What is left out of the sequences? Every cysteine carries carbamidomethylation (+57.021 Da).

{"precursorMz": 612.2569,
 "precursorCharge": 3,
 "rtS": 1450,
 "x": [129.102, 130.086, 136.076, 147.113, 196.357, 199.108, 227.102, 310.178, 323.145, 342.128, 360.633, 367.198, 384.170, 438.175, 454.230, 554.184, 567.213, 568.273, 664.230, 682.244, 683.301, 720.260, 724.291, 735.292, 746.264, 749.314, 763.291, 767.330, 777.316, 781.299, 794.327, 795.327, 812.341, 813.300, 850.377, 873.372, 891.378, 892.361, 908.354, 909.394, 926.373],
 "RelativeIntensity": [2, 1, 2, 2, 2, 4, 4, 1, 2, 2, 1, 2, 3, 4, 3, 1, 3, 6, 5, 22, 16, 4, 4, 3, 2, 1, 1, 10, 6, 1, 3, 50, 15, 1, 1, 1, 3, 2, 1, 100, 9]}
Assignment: AGGHDEDLMPEDNSGYK
Reliability: 99%
Elemental formula: C75H111N21O31S
Bond coverage: 13 of 16
Source protein: Rho GDP-dissociation inhibitor (SMACR_04679, A0A8S8ZS16)
Precursor neutral mass: 1833.749 Da
Order not fixed by the main ion series: A1-H4
Peaks accounted for: 129.102 y1-H2O | 130.086 y1-NH3 | 136.076 immonium Y | 147.113 y1 | 199.108 int PE-CO | 227.102 int PE | 310.178 y2 | 323.145 b4 | 342.128 int PED | 367.198 y3 | 438.175 b5 | 454.230 y4 | 567.213 b6 | 568.273 y5 | 664.230 b7-H2O | 682.244 b7 | 683.301 y6 | 763.291 b15^2 | 767.330 a8 | 777.316 b8-H2O | 794.327 y7-H2O | 795.327 b8 | 812.341 y7 | 891.378 y8-H2O | 892.361 y8-NH3 | 908.354 b9-H2O | 909.394 y8 | 926.373 b9

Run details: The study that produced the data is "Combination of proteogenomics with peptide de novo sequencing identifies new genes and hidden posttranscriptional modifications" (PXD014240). The biological source of the sample is Sordaria macrospora. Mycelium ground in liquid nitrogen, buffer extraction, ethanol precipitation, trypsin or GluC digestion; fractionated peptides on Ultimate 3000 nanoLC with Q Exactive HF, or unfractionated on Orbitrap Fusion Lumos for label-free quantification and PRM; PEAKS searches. Proteins were subjected to digestion with trypsin.